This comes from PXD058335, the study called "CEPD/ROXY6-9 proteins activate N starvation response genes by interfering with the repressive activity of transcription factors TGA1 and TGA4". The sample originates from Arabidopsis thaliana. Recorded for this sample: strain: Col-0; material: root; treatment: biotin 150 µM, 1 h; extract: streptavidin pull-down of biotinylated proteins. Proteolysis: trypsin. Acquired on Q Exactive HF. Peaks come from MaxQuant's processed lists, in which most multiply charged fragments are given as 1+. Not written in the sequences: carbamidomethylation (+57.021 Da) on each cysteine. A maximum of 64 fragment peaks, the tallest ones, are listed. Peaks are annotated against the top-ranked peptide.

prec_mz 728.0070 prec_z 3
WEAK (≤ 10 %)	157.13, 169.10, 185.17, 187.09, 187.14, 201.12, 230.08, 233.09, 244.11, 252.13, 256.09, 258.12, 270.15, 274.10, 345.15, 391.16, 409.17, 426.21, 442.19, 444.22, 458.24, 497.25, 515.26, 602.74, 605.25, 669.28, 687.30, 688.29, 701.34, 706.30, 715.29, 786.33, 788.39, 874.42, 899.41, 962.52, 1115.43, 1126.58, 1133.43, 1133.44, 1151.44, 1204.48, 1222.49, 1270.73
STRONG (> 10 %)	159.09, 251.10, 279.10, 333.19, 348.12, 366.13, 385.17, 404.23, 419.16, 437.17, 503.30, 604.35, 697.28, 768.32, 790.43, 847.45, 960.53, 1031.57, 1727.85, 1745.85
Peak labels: 333.19: y2 +WK; 404.23: y3 +A; 503.30: y4 +V; 604.35: y5 +T; 790.43: y6 +W; 847.45: y7 +G; 960.53: y8 +L; 1031.57: y9 +A; 1745.85: y17; 279.10: b2 +YD; 366.13: b3 +S; 437.17: b4 +A; 605.25: b6 +PA; 706.30: b7 +T; 1222.49: b13; 1727.85: y17-18; 348.12: b3-18; 419.16: b4-18; 688.29: b7-18; 1133.44: b12-18; 1204.48: b13-18; 251.10: a2; 409.17: a4; 169.10: internal-AP; 201.12: internal-TV; 230.08: internal-GS[Formyl]G; 244.11: internal-GW; 252.13: internal-PAT-18; 256.09: internal-DSA-18; 258.12: internal-AW; 270.15: internal-PAT; 274.10: internal-DSA; 345.15: internal-GWT; 385.17: internal-PATD; 442.19: internal-PATDG; 444.22: internal-GWTV; 458.24: internal-LGWT; 159.09: imm(W)
Proposed peptides:
1) YDSAPATDGS[Formyl]GTALGWTVAWK (55%)
2) YDSAPATDGSGT[Formyl]ALGWTVAWK (30%)
3) something else (15%)
The doubt is over which residue is modified.
Protein match: Streptavidin (P22629)
Species: Streptomyces avidinii